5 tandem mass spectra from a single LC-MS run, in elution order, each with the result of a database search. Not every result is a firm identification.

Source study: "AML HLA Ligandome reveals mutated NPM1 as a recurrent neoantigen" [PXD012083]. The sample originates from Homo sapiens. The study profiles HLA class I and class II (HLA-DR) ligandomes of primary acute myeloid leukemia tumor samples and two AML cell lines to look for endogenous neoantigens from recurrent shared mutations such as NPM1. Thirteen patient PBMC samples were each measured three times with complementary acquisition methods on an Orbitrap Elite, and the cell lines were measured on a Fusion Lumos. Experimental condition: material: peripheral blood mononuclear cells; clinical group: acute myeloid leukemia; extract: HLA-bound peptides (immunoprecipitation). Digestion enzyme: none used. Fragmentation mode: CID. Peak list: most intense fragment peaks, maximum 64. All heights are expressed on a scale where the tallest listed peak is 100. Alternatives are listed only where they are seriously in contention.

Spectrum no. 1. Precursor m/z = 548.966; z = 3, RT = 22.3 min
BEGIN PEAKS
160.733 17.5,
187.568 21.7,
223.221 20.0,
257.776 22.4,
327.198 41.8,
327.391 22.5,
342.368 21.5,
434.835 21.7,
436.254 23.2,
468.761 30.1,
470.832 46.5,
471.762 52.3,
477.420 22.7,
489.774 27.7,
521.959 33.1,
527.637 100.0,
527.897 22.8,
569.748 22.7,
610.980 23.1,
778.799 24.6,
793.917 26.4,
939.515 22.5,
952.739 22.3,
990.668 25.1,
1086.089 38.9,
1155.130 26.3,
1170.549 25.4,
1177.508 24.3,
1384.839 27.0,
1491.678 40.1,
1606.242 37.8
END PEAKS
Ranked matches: unidentified
Observed mass: 1643.876 Da

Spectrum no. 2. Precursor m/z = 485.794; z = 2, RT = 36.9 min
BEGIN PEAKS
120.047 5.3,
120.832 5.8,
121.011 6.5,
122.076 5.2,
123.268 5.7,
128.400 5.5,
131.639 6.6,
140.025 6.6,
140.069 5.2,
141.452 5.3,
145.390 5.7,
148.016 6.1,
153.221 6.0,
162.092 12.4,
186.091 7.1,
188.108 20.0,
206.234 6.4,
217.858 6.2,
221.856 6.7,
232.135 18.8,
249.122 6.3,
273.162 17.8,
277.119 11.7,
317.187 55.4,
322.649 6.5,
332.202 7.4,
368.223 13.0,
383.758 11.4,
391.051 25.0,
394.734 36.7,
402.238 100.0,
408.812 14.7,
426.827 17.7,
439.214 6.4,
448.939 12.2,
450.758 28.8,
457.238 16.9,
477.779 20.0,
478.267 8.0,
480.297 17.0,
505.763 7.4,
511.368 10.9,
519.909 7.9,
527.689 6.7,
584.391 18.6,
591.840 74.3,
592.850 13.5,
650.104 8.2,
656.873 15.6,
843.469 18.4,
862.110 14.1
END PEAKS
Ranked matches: no confident match
Observed mass: 969.573 Da

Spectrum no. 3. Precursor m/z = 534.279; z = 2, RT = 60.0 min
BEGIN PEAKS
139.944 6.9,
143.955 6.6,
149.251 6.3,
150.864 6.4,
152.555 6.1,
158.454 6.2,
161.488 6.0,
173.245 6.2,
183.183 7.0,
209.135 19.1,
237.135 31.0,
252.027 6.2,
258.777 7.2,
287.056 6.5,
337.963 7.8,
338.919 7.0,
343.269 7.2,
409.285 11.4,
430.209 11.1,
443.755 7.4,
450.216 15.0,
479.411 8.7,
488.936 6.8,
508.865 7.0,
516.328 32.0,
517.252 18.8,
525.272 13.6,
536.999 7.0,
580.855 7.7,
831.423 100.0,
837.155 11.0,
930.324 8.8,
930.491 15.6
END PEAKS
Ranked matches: no reliable match
Observed mass: 1066.543 Da

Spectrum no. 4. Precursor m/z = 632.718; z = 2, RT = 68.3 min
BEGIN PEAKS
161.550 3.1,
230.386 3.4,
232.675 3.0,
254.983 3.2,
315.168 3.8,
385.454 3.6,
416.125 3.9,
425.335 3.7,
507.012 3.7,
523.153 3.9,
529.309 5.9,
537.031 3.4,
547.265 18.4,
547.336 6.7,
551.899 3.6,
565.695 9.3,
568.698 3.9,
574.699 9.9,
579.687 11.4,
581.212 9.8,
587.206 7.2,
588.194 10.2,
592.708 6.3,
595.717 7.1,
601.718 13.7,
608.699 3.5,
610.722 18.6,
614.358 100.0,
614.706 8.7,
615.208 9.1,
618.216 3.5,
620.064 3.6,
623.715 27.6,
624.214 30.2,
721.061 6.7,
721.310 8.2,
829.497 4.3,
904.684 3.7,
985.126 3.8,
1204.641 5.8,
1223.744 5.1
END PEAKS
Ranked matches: no confident match
Observed mass: 1263.421 Da

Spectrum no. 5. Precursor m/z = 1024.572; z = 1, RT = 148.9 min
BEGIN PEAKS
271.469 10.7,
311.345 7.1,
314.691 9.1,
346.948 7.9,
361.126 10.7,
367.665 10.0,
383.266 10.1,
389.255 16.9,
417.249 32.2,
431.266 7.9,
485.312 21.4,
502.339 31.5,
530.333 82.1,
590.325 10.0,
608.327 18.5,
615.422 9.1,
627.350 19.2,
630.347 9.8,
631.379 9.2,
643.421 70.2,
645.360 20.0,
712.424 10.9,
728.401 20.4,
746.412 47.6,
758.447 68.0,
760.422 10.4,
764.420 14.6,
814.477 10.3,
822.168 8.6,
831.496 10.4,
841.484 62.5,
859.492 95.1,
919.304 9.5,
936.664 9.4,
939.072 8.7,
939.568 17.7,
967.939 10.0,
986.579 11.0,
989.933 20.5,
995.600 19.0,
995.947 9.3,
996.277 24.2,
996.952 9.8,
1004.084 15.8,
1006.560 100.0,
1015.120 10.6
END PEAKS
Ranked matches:
1. IFGVIIDTF (prob. 65%)
2. VIGFLDTFL (prob. 25%)
Different peptides fit this precursor.
Observed mass: 1023.565 Da
Peak labels for the leading candidate:
383.266,int. GVII
389.255,a4
417.249,b4
502.339,a5
530.333,b5
608.327,y5
615.422,a6
643.421,b6
746.412,y7-H2O
758.447,b7
764.420,y7
831.496,a8
841.484,b8-H2O
859.492,b8
1006.560,prec-H2O